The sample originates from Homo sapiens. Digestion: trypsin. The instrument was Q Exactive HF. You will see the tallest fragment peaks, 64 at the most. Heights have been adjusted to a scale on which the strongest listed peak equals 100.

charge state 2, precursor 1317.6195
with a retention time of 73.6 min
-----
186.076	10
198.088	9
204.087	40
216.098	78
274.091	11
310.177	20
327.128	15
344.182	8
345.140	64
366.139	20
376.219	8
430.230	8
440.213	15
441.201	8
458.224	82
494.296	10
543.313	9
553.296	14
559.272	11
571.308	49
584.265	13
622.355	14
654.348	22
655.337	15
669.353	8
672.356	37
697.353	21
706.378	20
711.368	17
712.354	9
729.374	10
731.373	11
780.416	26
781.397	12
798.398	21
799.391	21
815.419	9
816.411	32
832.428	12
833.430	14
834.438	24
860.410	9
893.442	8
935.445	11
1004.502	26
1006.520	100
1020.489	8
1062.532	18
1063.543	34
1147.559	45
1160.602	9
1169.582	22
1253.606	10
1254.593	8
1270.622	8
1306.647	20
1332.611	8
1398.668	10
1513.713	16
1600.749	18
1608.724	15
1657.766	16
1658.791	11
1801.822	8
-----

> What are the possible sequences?
NTEILTGSW(diox)SDQTYPEGTQAIYK, 0.90

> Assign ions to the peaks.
{"310.177": "y2", "494.296": "y4", "622.355": "y5", "780.416": "y7", "1006.520": "y9", "1169.582": "y10", "1270.622": "y11", "1513.713": "y13", "1600.749": "y14", "216.098": "b2", "345.140": "b3", "458.224": "b4", "571.308": "b5", "672.356": "b6", "729.374": "b7", "816.411": "b8", "706.378": "y6-17", "1253.606": "y11-17", "198.088": "b2-18", "327.128": "b3-18", "440.213": "b4-18", "441.201": "b4-17", "553.296": "b5-18", "654.348": "b6-18", "711.368": "b7-18", "712.354": "b7-17", "798.398": "b8-18", "430.230": "a4", "543.313": "a5", "344.182": "internal TEI", "584.265": "internal PEGTQA"}